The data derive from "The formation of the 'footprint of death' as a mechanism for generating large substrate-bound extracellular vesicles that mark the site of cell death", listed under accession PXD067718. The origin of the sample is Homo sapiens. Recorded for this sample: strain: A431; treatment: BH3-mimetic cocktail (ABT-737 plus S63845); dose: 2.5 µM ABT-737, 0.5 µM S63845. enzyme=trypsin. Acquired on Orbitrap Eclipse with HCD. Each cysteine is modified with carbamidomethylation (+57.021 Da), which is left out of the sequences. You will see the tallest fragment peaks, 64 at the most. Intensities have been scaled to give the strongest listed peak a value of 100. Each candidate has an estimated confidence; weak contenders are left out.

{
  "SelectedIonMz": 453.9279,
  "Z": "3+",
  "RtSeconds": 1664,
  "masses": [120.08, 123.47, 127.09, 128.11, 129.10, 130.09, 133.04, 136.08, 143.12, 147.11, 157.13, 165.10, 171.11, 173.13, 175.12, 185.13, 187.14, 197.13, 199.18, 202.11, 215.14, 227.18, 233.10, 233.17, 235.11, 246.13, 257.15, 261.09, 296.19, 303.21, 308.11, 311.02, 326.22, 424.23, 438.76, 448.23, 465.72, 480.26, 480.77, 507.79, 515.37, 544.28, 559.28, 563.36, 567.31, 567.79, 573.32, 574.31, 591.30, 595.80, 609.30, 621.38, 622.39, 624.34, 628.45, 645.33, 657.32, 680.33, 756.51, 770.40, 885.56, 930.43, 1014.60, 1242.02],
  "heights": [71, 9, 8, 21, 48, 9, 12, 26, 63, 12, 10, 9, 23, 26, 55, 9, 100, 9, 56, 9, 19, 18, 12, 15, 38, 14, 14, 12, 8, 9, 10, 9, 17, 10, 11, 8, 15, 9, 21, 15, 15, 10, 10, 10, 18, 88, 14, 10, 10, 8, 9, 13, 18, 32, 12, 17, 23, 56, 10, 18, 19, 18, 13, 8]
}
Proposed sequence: TIMEEQLVLKR
Reliability: 99%
Elemental formula: C59H106N16O18S; Monoisotopic mass: 1358.7592 Da; Precursor mass error: +2.0 ppm; Matched intensity: 21%; Bond coverage: 8 of 10; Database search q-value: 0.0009; Source protein: Complex I assembly factor ACAD9, mitochondrial (ACAD9, Q9H845); Taxon: Homo sapiens; Observed mass: 1358.762 Da; Order not fixed by the main ion series: T1-I2, V8-L9
What each peak is: y1 = 175.12, y2 = 303.21, y4 = 515.37, y5 = 628.45, y6 = 756.51, y7 = 885.56, y8 = 1014.60, y9(2+) = 573.32, b2 = 215.14, b2-H2O = 197.13, a2 = 187.14